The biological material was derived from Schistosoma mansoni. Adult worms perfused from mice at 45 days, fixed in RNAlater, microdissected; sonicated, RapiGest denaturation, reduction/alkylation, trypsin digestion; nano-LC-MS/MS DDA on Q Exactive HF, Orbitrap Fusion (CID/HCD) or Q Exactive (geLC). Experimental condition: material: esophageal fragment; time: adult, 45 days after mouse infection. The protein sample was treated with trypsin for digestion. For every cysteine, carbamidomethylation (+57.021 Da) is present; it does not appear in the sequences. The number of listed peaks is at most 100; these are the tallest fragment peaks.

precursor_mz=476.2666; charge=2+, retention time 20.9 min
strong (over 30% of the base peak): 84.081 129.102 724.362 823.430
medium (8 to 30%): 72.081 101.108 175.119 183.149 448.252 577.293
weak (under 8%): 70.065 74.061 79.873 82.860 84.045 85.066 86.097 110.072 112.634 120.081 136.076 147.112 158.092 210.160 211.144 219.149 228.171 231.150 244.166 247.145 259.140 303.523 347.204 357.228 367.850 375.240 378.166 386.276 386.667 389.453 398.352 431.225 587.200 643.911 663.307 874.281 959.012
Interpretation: KVFETATR
Match probability: 99%
PTMs: none
Theoretical neutral mass: 950.5185 Da
Explained intensity: 68%
Measured neutral mass: 950.519 Da
Peak identities:
mz,ion
175.119,y1
347.204,y3
448.252,y4
577.293,y5
724.362,y6
823.430,y7
228.171,b2
375.240,b3
158.092,y1-NH3
259.140,y2-NH3
431.225,y4-NH3
210.160,b2-H2O
211.144,b2-NH3
357.228,b3-H2O
101.108,a1
219.149,int VF-CO
247.145,int VF
378.166,int FET
72.081,immonium V
74.061,immonium T
84.045,immonium E-H2O
84.081,immonium K-NH3
120.081,immonium F